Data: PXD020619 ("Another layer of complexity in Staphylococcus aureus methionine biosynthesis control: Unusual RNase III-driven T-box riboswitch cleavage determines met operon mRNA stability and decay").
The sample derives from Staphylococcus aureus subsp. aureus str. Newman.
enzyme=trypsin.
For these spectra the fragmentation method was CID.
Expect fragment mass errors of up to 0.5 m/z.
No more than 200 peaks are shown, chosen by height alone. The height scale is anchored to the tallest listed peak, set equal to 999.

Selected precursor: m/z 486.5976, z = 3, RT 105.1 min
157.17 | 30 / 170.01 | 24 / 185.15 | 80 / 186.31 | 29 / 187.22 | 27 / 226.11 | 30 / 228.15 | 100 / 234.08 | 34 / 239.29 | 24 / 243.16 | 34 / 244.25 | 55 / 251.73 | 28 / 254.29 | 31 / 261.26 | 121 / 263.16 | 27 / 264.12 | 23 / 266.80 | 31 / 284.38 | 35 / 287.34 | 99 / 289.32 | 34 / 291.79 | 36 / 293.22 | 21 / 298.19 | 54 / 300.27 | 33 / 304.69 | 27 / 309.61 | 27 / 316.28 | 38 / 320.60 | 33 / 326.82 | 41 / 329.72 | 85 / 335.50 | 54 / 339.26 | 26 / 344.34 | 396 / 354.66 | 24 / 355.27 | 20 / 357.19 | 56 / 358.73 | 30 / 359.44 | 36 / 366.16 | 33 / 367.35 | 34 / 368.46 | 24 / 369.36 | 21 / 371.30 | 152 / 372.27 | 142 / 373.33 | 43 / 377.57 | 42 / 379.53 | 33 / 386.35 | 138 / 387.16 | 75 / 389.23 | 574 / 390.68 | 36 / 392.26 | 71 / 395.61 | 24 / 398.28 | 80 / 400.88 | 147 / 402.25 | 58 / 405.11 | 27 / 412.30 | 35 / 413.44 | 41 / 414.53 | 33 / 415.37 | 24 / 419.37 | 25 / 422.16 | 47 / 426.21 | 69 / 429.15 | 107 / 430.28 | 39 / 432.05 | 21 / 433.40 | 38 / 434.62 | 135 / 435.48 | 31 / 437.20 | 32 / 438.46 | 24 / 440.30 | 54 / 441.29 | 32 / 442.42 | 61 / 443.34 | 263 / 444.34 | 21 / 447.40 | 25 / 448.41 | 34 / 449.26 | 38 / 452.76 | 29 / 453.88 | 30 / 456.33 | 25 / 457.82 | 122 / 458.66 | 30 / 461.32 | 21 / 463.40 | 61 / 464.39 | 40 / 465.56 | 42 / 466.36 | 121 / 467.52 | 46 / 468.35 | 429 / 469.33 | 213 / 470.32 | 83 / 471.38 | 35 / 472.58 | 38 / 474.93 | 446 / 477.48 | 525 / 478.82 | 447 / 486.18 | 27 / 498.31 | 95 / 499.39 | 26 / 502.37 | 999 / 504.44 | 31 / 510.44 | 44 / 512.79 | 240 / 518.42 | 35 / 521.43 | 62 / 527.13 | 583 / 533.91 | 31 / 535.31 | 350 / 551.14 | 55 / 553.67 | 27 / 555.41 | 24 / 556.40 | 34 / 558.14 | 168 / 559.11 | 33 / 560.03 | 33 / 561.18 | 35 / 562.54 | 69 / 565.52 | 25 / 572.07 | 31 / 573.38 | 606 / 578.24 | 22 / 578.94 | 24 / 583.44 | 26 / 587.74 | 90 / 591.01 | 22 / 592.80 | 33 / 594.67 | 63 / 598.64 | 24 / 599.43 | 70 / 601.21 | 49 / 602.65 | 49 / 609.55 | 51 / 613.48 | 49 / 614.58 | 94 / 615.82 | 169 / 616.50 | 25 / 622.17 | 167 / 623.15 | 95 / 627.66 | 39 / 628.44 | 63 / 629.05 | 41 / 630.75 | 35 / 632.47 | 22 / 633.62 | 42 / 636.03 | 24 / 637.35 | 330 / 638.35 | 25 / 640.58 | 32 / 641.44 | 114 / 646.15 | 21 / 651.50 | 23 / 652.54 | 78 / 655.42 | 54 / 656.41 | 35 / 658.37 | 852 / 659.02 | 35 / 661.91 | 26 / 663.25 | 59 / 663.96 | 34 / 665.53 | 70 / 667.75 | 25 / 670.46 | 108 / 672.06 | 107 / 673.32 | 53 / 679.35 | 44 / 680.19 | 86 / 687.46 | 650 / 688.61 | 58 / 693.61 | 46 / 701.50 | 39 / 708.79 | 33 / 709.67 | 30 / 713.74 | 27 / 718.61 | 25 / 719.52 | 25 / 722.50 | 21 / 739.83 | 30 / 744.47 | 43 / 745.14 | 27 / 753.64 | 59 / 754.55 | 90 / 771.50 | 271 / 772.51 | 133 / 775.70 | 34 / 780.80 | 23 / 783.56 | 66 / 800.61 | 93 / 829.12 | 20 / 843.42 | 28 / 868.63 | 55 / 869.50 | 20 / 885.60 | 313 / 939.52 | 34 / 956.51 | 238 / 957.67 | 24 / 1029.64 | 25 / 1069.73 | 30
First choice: LAVNEMLNAIQNK
Est. probability: 0.99
Modified residues: none
Chemical formula: C62H108N18O20S
Error: +0.1 ppm
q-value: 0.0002
Taxon: Staphylococcus aureus
Precursor neutral mass: 1456.771 Da
Residues the ladder does not order: L1-A2, N12-K13
Fragment annotation: 261.26 [y2], 389.23 [y3], 502.37 [y4], 573.38 [y5], 287.34 [y5²⁺], 687.46 [y6], 344.34 [y6²⁺], 800.61 [y7], 400.88 [y7²⁺], 466.36 [y8²⁺], 587.74 [y10²⁺], 637.35 [y11²⁺], 185.15 [b2], 398.28 [b4], 658.37 [b6], 329.72 [b6²⁺], 771.50 [b7], 386.35 [b7²⁺], 885.60 [b8], 443.34 [b8²⁺], 956.51 [b9], 478.82 [b9²⁺], 535.31 [b10²⁺], 371.30 [y3-H2O], 688.61 [y6 isotope], 772.51 [b7 isotope], 957.67 [b9 isotope]